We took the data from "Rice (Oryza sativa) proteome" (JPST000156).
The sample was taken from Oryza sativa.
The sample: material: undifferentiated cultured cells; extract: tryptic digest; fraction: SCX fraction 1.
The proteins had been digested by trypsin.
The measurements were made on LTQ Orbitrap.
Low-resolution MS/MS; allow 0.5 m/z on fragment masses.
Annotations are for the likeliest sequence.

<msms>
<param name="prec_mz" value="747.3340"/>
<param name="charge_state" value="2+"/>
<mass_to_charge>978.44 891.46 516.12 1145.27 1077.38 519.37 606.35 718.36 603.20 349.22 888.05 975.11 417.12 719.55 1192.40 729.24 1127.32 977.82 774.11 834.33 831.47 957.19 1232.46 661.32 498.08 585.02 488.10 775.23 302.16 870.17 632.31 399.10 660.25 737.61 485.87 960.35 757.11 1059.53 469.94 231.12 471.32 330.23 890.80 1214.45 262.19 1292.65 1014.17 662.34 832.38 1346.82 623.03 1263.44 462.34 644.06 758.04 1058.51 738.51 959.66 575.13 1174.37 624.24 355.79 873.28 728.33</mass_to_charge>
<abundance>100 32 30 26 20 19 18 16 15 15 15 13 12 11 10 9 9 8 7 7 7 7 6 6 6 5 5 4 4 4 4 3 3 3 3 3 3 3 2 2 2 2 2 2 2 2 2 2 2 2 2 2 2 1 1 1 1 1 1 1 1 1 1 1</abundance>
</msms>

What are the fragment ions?
mz,ion
978.44,y10+
891.46,y9+
516.12,b5+
1145.27,b12+
1077.38,y11+
519.37,y5+
606.35,y6+
603.20,b6+
349.22,y3+
888.05,b9+
975.11,b10+
417.12,b4+
1192.40,y12+
1127.32,b12-H2O+
834.33,y8+
957.19,b10-H2O+
1232.46,b13+
498.08,b5-H2O+
585.02,b6-H2O+
488.10,a5+
302.16,b3+
870.17,b9-H2O+
399.10,b4-H2O+
660.25,b7+
960.35,y10-H2O+
757.11,b8-H2O+
1059.53,y11-H2O+
231.12,b2+
1214.45,b13-H2O+
758.04,b8-H2O+ isotope

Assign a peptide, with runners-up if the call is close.
DDADVSGDLSGLSDK, almost certain, 99%

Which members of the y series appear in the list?
y3, y5, y6, y8, y9, y10, y11 and y12.